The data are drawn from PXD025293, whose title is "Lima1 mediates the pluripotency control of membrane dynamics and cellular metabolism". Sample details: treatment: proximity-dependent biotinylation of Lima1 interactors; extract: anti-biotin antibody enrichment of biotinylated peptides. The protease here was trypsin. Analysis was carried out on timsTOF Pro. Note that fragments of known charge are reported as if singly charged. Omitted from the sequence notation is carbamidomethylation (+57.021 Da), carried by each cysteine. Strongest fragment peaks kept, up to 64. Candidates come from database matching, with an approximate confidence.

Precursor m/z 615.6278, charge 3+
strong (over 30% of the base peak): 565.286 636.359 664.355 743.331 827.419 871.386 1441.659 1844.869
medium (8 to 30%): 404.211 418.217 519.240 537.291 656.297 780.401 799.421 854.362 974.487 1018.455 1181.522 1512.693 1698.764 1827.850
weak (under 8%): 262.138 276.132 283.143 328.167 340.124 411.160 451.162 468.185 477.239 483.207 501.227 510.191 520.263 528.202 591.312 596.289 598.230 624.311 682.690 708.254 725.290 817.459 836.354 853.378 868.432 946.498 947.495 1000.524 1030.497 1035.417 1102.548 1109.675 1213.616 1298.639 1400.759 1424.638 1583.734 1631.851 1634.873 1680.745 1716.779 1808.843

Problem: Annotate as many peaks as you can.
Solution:
y2	262.14
internal FQ	276.13
b5(2+)	283.14
internal SHD	340.12
y4	404.21
internal SHDA	411.16
b4	418.22
internal QSHD	468.19
y5-H2O	501.23
y5	519.24
a5	537.29
b5	565.29
a6	636.36
y6	656.30
b6	664.36
y7	743.33
a7	799.42
b7	827.42
y8-H2O	853.38
y8-NH3	854.36
y8	871.39
b8	974.49
y9	1018.46
b9	1102.55
y10	1181.52
b12-NH3	1424.64
b12	1441.66
b13	1512.69
b14	1583.73
b15-H2O	1680.75
b15	1698.76
parent	1844.87

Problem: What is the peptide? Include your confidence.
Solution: RGFGFVYFQSHDAADK - 99%